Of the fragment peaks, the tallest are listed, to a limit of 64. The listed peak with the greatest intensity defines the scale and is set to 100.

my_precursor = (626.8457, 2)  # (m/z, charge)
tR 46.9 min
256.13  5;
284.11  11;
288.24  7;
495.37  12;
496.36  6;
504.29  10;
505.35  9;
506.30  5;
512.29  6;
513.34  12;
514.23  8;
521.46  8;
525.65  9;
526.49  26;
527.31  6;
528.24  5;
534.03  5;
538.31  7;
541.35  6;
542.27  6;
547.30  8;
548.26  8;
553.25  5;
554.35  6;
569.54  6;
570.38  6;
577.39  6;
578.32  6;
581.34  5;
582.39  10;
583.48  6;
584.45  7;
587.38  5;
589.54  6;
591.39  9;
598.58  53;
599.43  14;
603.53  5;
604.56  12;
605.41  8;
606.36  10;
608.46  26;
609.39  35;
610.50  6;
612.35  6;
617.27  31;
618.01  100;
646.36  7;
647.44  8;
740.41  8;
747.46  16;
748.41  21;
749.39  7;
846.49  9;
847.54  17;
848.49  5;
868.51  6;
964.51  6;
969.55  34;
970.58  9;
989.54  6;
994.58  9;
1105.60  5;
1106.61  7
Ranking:
1. PWTQYAIFVK (near certain, 99%)
Monoisotopic mass: 1251.6652 Da
Precursor error: +9.3 ppm
Matched intensity: 32%
Cleavages seen: 7 of 9
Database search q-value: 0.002
Order not fixed by the main ion series: I7-V9
What each peak is:
577.39,y5
740.41,y6
868.51,y7
969.55,y8
578.32,y9 2+
284.11,b2
513.34,b4
747.46,b6
1106.61,b9
495.37,b4-H2O
989.54,b8-H2O
256.13,a2
618.01,precursor-H2O 2+
970.58,y8 13C

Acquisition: The sample: run type: standard; material: synthetic tryptic peptide pool. Data were collected with CID fragmentation on Orbitrap Fusion ETD. Fragments were measured at unit resolution, so match them within 0.5 m/z. Source: synthetic peptides.